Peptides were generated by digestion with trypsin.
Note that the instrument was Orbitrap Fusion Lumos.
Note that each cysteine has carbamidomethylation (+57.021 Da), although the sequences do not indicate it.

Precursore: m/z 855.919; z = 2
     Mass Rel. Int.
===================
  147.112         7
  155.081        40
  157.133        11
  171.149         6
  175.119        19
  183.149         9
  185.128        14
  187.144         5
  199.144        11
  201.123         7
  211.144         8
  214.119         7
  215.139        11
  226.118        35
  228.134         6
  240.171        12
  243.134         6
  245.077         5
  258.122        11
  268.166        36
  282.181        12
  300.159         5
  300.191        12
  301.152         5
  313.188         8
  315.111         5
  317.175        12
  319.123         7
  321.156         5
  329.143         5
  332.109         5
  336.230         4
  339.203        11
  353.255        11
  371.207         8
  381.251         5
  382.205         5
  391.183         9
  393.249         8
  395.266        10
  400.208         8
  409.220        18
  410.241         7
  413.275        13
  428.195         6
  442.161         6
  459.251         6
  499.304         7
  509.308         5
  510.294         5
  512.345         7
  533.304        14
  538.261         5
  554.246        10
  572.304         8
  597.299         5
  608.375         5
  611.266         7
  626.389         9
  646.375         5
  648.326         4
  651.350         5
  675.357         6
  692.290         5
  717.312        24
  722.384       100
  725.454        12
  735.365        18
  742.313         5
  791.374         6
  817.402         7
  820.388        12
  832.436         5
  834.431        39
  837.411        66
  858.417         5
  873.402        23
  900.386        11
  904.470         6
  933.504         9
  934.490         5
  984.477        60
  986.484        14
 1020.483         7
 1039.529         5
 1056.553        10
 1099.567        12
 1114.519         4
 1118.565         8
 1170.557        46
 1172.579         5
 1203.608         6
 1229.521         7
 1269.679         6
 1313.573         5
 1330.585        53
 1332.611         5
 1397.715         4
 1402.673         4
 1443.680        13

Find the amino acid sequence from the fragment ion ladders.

Precursor m/z = 855.919, charge = 2+, neutral mass = 1709.823 Da.

Starting from water plus a proton (19.018), the y series reads from the C-terminus:
y1 175.119: +156.101 = R
y3 409.220: +234.101 = a gap that could be A + Y, or F + S, or H + P
y4 538.261: +129.041 = E
y5 651.350: +113.089 = L/I
y6 722.384: +71.034 = A
y7 837.411: +115.027 = tentatively D
y8 984.477: +147.066 = F
y9 1170.557: +186.080 = W
y10 1330.585: +160.028 = C(+57.02)
y11 1443.680: +113.095 = L/I
Interval from the last y ion to the full peptide (MH+): 267.15 = a gap (residues unknown)

The b series goes from the N-terminus, and its starting value is a proton (1.007):
b2 155.081: +154.074 = a gap that could be G + P
b3 268.166: +113.085 = L/I
b4 381.251: +113.085 = L/I

These steps get as far as [gap 154.074]LLCWF[gap 115.027]ALE[gap 234.101]R, leaving the gaps open. L stands for leucine or isoleucine, which have the same mass.

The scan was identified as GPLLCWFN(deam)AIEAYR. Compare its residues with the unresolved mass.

Gap 154.074 -> GP (154.074)
Gap 115.027 -> N(deam) (115.027)
Gap 234.101 -> AY (234.100)
The whole peptide comes to 1709.824 Da, against 1709.823 measured.

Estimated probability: 0.99
Explained peaks: 155.081 [b2] | 157.133 [int AI-CO] | 175.119 [y1] | 183.149 [int PL-CO] | 185.128 [int AI] | 211.144 [int PL] | 215.139 [int IE-CO] | 240.171 [a3] | 243.134 [int IE] | 268.166 [b3] | 321.156 [y2-NH3] | 353.255 [a4] | 381.251 [b4] | 409.220 [y3] | 538.261 [y4] | 651.350 [y5] | 722.384 [y6] | 817.402 [int PLLCWF] | 820.388 [y7-NH3] | 837.411 [y7] | 984.477 [y8] | 1170.557 [y9] | 1313.573 [y10-NH3] | 1330.585 [y10] | 1443.680 [y11]